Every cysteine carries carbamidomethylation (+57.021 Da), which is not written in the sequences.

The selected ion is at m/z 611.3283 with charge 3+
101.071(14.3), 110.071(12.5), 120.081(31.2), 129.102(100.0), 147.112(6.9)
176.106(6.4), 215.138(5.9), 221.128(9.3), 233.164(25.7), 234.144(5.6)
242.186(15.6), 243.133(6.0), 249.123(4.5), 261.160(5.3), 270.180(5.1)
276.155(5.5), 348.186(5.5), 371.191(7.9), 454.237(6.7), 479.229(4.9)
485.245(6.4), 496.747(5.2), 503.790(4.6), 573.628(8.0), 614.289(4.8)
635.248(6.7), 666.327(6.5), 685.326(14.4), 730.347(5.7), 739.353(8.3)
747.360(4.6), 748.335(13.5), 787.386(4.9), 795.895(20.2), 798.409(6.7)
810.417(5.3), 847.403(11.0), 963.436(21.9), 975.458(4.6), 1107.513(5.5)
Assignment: LKLEQIDGHIAEHNSK
Estimated probability: 0.99
Not ruled out: none found
Error: +2.3 ppm
Share of listed intensity explained: 58%
Bond coverage: 12 of 15
Precursor neutral mass: 1830.963 Da
Marked peaks:
101.071	Q immonium
110.071	H immonium
129.102	y1-H2O
147.112	y1
234.144	y2
242.186	b2
348.186	y3
371.191	internal LEQ
485.245	y4
496.747	y9 2+
573.628	y15 3+
614.289	y5
685.326	y6
730.347	y13-H2O 2+
739.353	y13 2+
787.386	y14-NH3 2+
795.895	y14 2+
798.409	y7
975.458	y9-NH3
1107.513	y10

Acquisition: The sample derives from Homo sapiens. The sample was digested using trypsin. Fragmentation technique: HCD.